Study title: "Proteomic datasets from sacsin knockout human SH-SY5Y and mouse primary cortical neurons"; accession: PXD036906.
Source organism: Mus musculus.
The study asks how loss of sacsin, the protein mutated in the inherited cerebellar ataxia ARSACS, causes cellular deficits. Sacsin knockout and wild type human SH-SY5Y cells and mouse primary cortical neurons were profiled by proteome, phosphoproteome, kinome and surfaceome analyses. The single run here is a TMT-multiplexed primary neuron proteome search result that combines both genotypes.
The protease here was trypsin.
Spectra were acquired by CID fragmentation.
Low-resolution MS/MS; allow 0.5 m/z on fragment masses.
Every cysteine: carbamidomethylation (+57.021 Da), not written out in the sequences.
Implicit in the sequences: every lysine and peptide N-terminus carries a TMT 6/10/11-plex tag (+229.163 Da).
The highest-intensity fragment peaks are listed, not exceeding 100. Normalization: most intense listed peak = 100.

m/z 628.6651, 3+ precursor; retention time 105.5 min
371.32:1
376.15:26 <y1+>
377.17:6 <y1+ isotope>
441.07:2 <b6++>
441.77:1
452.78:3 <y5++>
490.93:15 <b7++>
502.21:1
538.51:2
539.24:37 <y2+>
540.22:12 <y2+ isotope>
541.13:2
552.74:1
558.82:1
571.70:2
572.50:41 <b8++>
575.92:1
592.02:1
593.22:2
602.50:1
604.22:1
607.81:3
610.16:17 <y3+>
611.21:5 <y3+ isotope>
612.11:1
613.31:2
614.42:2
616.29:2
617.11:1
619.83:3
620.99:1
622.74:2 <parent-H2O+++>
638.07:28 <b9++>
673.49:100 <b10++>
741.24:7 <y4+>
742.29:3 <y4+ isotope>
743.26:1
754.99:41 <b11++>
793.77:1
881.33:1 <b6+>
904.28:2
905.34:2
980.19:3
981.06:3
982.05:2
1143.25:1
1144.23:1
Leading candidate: GVNSFM(ox)VYMAYK
Confidence: high, 99%
Modified residues: oxidation on M6; Formula: C81[13C]8H136N16[15N]2O22S2; Monoisotopic mass: 1882.9727 Da; Mass error: +0.4 ppm; Share of listed intensity explained: 88%; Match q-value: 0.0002; Protein match: Dihydropyrimidinase-related protein 3 (Dpysl3, Q62188); Organism: Mus musculus; Measured neutral mass: 1882.973 Da